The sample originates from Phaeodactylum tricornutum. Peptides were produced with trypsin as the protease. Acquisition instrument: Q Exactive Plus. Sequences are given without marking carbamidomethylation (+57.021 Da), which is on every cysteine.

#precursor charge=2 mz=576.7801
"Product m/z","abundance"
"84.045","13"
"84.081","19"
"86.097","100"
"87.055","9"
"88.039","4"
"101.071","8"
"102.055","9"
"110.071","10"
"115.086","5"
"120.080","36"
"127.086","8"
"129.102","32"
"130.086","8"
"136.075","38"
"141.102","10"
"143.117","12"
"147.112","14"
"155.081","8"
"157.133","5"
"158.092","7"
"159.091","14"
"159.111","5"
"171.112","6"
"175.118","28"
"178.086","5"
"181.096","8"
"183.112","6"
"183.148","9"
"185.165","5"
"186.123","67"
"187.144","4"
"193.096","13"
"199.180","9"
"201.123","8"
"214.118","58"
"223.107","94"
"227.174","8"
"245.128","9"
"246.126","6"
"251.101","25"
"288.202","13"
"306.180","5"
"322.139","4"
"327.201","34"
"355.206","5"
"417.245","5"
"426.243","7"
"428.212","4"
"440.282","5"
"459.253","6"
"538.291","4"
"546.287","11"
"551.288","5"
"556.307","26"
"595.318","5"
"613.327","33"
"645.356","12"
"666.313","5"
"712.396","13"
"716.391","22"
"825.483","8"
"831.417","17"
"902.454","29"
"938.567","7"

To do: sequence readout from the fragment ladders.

The uncharged mass of the precursor at m/z 576.7801 (2+) is 1151.546 Da.

y series, reading in from the C-terminus, initial value water plus a proton (19.018):
y1 175.118: +156.100 = R
y2 288.202: +113.084 = L/I
y3 417.245: +129.043 = E
y4 546.287: +129.042 = E
y5 645.356: +99.069 = V
y6 716.391: +71.035 = A
y7 831.417: +115.026 = D
y8 902.454: +71.037 = A
Gap from the last y ion to MH+: 250.10 = a gap that may be S + Y (this step gives no order)

Start at 1.007 (a proton) and follow the b series from the N-terminus:
b2 251.101: +250.094 = a gap that may be S + Y (this step gives no order)
b3 322.139: +71.038 = A

These singly charged ions give only part of the sequence: (250.094 Da)ADAVEELR. Read L as L or I.

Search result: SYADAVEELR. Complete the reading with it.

250.094 Da is SY, whose residues add up to 250.095.
Its calculated mass is 1151.546 Da, and the precursor gives 1151.546.

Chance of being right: 99%
Annotation: 175.118 y1, 288.202 y2, 417.245 y3, 546.287 y4, 645.356 y5, 716.391 y6, 831.417 y7, 902.454 y8, 251.101 b2, 322.139 b3, 158.092 y1-NH3, 223.107 a2, 84.045 immonium E-H2O, 86.097 immonium L/I, 88.039 immonium D, 102.055 immonium E, 136.075 immonium Y